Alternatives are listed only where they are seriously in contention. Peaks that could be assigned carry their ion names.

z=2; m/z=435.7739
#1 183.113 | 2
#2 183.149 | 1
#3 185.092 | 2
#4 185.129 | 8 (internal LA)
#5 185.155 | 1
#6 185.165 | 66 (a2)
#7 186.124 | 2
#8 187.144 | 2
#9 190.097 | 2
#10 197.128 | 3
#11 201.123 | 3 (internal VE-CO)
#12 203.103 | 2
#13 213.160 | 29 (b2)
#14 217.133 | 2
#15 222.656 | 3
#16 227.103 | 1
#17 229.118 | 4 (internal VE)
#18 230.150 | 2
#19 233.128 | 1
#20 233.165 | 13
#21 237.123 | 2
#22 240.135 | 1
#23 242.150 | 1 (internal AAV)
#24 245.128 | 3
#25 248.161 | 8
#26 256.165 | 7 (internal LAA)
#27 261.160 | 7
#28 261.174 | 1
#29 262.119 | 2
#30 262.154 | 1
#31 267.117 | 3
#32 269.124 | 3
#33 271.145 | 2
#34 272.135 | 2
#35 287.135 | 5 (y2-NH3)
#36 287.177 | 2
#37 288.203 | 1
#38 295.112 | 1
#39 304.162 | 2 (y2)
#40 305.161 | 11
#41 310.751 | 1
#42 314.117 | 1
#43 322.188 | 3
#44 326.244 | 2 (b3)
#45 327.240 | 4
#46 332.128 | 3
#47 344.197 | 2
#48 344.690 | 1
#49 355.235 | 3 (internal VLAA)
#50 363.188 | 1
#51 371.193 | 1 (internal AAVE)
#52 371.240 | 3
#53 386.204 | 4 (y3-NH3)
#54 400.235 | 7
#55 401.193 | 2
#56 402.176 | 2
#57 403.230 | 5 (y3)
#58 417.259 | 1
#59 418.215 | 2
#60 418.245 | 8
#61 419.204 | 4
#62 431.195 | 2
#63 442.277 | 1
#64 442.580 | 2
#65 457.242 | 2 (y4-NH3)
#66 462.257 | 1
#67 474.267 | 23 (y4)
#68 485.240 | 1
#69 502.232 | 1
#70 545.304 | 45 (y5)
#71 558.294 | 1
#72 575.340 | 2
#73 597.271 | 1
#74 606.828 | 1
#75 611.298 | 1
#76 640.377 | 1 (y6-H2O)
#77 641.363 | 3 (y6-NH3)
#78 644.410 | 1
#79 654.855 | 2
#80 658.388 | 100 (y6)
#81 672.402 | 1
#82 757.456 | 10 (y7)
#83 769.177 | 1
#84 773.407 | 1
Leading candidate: LVLAAVER
Est. probability: 99%
Mods: none
Molecular formula: C39H71N11O11
Calculated mass: 869.5335 Da
Error: -0.2 ppm
Intensity explained: 68%
Cleavages seen: 6 of 7
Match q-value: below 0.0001
Protein match: Electron transfer flavoprotein, alpha subunit (etfA, Q8KAL5)
Protein positions: 67-74

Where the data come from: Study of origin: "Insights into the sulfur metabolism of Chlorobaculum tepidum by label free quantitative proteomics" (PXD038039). The sample was sourced from Chlorobaculum tepidum TLS. The sample: material: whole cell lysate; time: 40 hours post incubation. Enzyme used for proteolysis: trypsin. Tandem mass spectra were obtained by HCD.